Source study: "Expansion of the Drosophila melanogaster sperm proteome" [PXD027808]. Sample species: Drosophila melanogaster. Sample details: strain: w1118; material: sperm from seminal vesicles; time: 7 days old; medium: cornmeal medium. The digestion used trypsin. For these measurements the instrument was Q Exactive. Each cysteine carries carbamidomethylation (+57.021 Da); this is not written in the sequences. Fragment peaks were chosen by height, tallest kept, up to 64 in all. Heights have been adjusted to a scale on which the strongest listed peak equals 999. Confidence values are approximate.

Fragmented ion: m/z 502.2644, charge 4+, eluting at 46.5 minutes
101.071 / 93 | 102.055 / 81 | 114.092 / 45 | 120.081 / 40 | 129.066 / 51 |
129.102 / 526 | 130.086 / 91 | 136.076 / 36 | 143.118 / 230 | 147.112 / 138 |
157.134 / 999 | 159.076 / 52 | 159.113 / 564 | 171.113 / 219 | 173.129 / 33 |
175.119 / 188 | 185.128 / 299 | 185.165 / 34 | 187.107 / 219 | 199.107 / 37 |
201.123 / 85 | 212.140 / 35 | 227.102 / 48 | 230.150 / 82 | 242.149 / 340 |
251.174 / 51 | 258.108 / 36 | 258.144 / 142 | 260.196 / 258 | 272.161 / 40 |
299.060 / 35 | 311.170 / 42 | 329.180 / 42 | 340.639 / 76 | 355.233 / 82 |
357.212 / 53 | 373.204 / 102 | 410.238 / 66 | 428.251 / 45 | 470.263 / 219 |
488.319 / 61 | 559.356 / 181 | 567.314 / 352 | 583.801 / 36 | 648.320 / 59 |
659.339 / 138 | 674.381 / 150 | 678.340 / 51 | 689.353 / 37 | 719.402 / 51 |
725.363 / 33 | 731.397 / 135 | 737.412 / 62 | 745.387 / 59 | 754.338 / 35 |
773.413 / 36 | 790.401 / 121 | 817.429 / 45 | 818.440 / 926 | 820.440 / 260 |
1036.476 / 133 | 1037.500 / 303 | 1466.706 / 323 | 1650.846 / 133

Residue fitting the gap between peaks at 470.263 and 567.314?
The residue matching the gap of 97.051 is proline (P), residue mass 97.053.

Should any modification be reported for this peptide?
No, nothing to report.

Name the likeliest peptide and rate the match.
SVAVAIAETKPEDQPPPEK
Confidence in the match: confident, 99%

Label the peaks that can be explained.
- y1+, 147.112
- y3+, 373.204
- y4+, 470.263
- y5+, 567.314
- y9+, 1036.476
- b2+, 187.107
- b3+, 258.144
- b4+, 357.212
- b5+, 428.251
- b16++, 817.429
- y1-H2O+, 129.102
- y1-NH3+, 130.086
- y6-NH3+, 678.340
- b5-H2O+, 410.238
- a2+, 159.113
- a3+, 230.150
- int(AVA), 242.149
- int(AVAI), 355.233
- Imm-Q, 101.071
- Imm-E, 102.055

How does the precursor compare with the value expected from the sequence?
Using the theoretical m/z of 502.2665, one obtains an error of -4.1 ppm.